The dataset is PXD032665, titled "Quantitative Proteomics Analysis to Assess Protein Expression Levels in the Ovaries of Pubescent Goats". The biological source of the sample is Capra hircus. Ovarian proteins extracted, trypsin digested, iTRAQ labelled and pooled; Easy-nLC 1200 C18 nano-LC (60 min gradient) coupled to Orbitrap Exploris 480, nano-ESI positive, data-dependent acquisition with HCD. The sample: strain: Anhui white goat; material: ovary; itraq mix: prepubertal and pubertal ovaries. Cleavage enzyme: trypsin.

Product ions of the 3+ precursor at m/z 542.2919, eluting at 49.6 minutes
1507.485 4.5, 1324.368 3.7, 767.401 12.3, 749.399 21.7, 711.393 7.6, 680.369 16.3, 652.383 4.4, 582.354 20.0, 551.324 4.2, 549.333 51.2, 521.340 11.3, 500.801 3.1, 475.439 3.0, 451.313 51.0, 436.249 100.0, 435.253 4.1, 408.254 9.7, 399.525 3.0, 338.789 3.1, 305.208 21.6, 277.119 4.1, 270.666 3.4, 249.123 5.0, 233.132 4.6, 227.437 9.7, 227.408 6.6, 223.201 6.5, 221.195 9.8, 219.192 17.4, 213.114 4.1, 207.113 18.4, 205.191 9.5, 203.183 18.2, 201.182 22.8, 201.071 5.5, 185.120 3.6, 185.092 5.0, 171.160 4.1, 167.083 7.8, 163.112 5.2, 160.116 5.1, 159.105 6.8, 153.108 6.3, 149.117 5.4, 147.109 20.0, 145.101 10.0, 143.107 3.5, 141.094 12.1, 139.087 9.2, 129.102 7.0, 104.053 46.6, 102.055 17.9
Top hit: [+304.2054]-MIMSFEMK[+304.2054] [99%]
Formula: C58[13C]14H121N15[15N]2O18S3; Calculated mass: 1623.8648 Da; Mass error: -6.7 ppm; Intensity explained: 54%; Order taken from the database: none
Peak annotations:
451.31,y1 +K[+304.2054]
582.35,y2 +M
711.39,y3 +E
436.25,b1 +[+304.2054]-M
549.33,b2 +I
680.37,b3 +M
767.40,b4 +S
408.25,a1
521.34,a2
102.06,imm(E)
104.05,imm(M)
305.21,whole tag